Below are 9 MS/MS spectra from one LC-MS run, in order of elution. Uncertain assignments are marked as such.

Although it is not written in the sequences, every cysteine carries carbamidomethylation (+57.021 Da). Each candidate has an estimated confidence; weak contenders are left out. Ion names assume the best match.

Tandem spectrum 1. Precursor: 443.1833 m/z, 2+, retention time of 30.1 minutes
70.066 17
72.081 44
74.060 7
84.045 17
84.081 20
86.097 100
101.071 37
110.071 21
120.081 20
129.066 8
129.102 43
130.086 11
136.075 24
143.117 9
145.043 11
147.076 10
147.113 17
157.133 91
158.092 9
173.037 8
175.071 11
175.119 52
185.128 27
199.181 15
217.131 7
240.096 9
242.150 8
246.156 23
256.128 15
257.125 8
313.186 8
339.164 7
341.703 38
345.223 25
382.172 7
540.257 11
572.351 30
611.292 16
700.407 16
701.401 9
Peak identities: no assignments
Call: unknown
Observed mass: 884.352 Da

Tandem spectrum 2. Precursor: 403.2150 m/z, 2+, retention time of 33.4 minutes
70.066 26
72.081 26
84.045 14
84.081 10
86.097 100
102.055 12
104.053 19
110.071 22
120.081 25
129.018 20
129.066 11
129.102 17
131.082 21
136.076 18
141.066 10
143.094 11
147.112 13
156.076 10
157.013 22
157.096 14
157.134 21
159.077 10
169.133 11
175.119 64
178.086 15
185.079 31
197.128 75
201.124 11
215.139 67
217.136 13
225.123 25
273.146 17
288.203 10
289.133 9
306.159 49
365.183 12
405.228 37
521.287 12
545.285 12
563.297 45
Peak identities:
72.081 → Imm-V
84.045 → Imm-E-H2O
86.097 → Imm-L/I
102.055 → a1
104.053 → Imm-M
131.082 → internal GT-CO
141.066 → internal GT-H2O
159.077 → internal GT
175.119 → y1
201.124 → internal TV
215.139 → a2
225.123 → b2-H2O
273.146 → y5-H2O++
289.133 → y2-NH3
306.159 → y2
405.228 → y3
545.285 → y5-H2O
563.297 → y5
Call: ELGTVMR
Estimated confidence: 80%
Alternatives: something else (20%)
Observed mass: 804.415 Da

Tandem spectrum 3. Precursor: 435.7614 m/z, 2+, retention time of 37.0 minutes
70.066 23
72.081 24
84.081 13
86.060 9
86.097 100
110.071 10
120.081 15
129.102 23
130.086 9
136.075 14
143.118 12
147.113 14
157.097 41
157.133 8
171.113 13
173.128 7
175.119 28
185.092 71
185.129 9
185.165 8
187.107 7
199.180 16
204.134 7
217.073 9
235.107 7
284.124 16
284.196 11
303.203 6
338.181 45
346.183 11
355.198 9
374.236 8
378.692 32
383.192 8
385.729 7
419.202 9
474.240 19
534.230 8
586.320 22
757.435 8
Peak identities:
86.097 → Imm-L/I
143.118 → a2
171.113 → b2
175.119 → y1
284.196 → b3
346.183 → y3
474.240 → y4
757.435 → y7
Call: IGLIQGNR
Estimated confidence: 85%
Alternatives: something else (15%)
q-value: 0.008 | Protein's organism: Mus musculus | Observed mass: 869.508 Da | Residues whose order the peaks leave open: G6-N7

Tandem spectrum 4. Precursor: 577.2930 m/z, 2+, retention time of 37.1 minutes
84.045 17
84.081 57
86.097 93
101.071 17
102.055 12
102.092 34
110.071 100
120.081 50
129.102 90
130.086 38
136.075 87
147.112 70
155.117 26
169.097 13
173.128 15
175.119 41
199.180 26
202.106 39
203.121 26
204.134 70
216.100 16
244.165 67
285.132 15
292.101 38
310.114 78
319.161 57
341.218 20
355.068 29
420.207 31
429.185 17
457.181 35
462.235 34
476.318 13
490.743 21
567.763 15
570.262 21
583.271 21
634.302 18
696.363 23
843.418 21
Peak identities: no assignments
Call: unassigned
Observed mass: 1152.571 Da

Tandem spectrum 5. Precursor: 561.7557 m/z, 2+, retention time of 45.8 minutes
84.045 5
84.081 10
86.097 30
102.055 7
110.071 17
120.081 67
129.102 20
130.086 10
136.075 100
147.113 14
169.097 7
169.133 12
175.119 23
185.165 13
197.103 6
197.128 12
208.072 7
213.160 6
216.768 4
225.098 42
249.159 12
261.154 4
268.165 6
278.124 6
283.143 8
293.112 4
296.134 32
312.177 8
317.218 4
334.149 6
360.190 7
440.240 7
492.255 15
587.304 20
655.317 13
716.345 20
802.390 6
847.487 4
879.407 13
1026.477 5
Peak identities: no assignments
Call: unidentified
Observed mass: 1121.497 Da

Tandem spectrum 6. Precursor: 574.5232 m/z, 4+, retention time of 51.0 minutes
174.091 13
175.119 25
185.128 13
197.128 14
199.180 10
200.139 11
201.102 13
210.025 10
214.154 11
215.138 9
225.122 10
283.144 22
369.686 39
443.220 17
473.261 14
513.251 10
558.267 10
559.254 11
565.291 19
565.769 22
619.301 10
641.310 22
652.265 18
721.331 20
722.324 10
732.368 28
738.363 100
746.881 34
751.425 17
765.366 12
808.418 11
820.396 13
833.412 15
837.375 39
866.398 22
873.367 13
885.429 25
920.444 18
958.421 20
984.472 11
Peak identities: no assignments
Call: none found
Observed mass: 2294.064 Da

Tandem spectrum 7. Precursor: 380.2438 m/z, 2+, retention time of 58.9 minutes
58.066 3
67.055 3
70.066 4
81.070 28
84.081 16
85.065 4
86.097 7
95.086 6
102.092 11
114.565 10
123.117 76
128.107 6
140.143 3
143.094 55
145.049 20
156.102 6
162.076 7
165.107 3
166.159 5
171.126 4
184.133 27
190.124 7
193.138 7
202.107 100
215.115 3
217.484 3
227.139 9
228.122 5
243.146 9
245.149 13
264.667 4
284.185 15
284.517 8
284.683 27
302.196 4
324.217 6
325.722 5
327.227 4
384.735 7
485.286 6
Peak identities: no assignments
Call: no confident match
Observed mass: 758.473 Da

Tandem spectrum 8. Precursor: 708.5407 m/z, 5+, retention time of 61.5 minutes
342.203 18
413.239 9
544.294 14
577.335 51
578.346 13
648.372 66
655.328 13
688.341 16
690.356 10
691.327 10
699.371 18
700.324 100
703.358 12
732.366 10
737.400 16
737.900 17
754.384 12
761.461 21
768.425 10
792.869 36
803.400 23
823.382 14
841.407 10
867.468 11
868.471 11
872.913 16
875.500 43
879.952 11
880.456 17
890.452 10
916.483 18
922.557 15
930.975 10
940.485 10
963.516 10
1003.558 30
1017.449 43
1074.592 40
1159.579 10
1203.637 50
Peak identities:
792.869 → b13++
823.382 → y14++
841.407 → b14++
872.913 → y15++
1017.449 → y9
Call: IVHHTSFEMMKENPLVNYTHLPTAMMDHSK
Estimated confidence: 60%
Alternatives: something else (40%)
Observed mass: 3537.667 Da
Likely also present: LVEAQNIAPSFVK, charge 2, m/z 708.40; its peaks: b3 342.203, b4 413.239, y5 577.335, y6 648.372, y7 761.461, b7 768.425, y8 875.500, y9 1003.558, y10 1074.592, y11 1203.637

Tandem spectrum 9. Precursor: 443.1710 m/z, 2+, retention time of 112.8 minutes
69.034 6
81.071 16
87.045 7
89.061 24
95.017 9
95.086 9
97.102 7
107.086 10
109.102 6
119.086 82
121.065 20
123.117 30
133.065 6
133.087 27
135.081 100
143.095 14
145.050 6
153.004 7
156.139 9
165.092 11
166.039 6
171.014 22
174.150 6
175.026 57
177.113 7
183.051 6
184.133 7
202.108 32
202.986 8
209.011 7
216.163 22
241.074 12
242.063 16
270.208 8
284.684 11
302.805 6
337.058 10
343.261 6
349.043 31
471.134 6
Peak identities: no assignments
Call: unassigned
Observed mass: 884.327 Da

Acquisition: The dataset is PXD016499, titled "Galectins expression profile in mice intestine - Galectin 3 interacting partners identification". This sample is of Mus musculus origin. Recorded for this sample: strain: C57BL/6; material: jejunum enterocytes. Peptides were produced with trypsin as the protease. Fragmentation: HCD.